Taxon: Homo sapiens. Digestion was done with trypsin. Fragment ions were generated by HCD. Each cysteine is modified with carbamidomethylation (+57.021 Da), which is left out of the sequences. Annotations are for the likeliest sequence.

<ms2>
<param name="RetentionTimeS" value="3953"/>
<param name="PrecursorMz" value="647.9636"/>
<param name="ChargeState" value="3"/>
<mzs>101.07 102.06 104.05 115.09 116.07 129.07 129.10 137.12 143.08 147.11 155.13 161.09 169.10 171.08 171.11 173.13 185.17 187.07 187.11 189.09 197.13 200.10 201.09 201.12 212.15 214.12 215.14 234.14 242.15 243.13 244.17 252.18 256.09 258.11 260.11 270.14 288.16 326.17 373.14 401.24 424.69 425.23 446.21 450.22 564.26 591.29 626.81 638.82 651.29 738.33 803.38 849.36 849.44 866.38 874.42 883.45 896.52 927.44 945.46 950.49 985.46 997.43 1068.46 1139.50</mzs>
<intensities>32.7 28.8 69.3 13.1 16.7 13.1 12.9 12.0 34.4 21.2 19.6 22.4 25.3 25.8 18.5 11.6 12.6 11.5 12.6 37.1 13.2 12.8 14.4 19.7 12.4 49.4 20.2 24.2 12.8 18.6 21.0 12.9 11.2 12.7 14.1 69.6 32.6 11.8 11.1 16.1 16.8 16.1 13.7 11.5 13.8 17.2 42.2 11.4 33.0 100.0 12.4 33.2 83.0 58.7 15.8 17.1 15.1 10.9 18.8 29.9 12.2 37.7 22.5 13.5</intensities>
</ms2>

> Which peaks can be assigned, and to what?
147.11: y1, 234.14: y2, 450.22: y4, 564.26: y5, 651.29: y6, 738.33: y7, 866.38: y8, 997.43: y9, 1068.46: y10, 1139.50: y11, 189.09: b2, 288.16: b3, 401.24: b4, 803.38: b8, 874.42: b9, 945.46: b10, 129.10: y1-H2O, 849.36: y8-NH3, 424.69: y8-H2O^2, 171.08: b2-H2O, 270.14: b3-H2O, 927.44: b10-H2O, 161.09: a2, 115.09: int. AA-CO, 143.08: int. AA, 173.13: int. TV-CO, 187.07: int. GE, 197.13: int. LT-H2O, 201.09: int. EA, 201.12: int. TV, 215.14: int. LT, 258.11: int. GEA, 260.11: int. MQ, 373.14: int. N(+0.98)GEA, 101.07: immonium Q, 102.06: immonium E, 104.05: immonium M

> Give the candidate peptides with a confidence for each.
1) STVLTN(+0.98)GEAAMQSSNSESK (very high)

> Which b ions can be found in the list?
b2, b3, b4, b8, b9 and b10.

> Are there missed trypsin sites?
Missed sites: 0.